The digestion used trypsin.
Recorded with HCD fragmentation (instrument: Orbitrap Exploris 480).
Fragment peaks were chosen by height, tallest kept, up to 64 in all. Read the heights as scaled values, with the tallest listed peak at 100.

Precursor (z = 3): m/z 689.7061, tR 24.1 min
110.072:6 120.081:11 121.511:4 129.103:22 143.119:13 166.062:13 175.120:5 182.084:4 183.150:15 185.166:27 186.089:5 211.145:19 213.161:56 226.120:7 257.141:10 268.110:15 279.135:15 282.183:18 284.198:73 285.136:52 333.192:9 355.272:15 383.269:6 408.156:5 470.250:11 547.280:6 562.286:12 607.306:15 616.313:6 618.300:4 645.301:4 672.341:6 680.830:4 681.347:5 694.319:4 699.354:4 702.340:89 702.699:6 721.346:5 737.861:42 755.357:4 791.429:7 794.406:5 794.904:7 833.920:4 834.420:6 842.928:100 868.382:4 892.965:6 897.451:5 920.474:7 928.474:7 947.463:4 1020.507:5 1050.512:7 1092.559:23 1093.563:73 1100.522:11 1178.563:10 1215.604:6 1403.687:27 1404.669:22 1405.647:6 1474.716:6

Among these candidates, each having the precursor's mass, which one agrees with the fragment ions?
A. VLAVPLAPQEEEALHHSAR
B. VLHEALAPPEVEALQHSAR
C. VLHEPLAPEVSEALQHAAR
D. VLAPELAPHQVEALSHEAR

A, i.e. VLAVPLAPQEEEALHHSAR.

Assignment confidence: 99%
Annotation: [(842.93, "y15 2+"), (702.34, "y12 2+"), (284.20, "b3"), (213.16, "b2"), (737.86, "y13 2+"), (1403.69, "y12"), (185.17, "a2"), (211.15, "internal-PL"), (282.18, "internal-PLA"), (355.27, "a4"), (183.15, "internal-PL-CO"), (607.31, "y5"), (470.25, "y4"), (1178.56, "y10"), (333.19, "y3"), (794.90, "y14 2+ isotope"), (791.43, "y7"), (920.47, "y8"), (226.12, "internal-PQ"), (383.27, "b4"), (110.07, "imm(H)"), (834.42, "y15-NH3 2+"), (1474.72, "y13"), (175.12, "y1"), (794.41, "y14 2+"), (833.92, "y15-H2O 2+"), (645.30, "y11-NH3 2+")]